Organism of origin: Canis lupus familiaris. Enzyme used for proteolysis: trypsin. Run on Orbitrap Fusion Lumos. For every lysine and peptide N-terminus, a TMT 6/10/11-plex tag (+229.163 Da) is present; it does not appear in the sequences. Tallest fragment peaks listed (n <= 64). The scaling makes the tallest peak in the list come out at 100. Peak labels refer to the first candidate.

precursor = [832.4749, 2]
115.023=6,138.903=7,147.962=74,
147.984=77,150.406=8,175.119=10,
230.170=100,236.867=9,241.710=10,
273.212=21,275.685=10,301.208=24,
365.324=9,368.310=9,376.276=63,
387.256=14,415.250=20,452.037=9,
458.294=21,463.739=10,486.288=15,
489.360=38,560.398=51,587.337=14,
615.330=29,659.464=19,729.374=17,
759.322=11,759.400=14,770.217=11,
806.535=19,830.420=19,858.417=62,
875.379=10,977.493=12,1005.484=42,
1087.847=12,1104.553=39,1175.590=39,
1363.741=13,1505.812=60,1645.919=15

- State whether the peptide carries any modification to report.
  No modification to report.

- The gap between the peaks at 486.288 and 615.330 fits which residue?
  The peaks are 129.042 apart, matching glutamate (E) with residue mass 129.043.

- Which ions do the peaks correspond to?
  376.276 y1 +K | 489.360 y2 +L | 560.398 y3 +A | 659.464 y4 +V | 806.535 y5 +F | 1363.741 y10 | 301.208 b1 +A | 415.250 b2 +N | 486.288 b3 +A | 615.330 b4 +E | 729.374 b5 +N | 858.417 b6 +E | 1005.484 b7 +F | 1104.553 b8 +V | 1175.590 b9 +A | 273.212 a1 | 387.256 a2 | 458.294 a3 | 587.337 a4 | 830.420 a6 | 977.493 a7 | 230.170 whole tag

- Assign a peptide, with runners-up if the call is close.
  ANAENEFVALK (99%)

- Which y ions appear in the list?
  y1, y2, y3, y4, y5 and y10.

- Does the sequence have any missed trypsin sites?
  None were missed.